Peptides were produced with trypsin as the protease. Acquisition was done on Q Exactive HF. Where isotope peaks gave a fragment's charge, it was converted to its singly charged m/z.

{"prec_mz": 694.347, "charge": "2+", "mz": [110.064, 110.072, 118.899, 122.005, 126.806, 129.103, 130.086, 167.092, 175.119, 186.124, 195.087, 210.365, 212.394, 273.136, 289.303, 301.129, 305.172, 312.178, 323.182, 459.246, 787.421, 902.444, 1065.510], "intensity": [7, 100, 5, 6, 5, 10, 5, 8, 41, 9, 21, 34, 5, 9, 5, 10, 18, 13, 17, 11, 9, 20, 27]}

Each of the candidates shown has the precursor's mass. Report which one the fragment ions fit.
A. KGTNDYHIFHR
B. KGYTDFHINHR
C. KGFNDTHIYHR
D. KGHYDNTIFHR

Best fit: D
In terms of matched b and y ions, the counts are 4 for A, 3 for B, 3 for C and 8 for D.

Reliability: 0.99
Annotation:
* 110.072 = H immonium
* 167.092 = internal GH-CO
* 175.119 = y1
* 186.124 = b2
* 195.087 = internal GH
* 273.136 = internal HY-CO
* 301.129 = internal HY
* 305.172 = b3-H2O
* 312.178 = y2
* 323.182 = b3
* 459.246 = y3
* 787.421 = y6
* 902.444 = y7
* 1065.510 = y8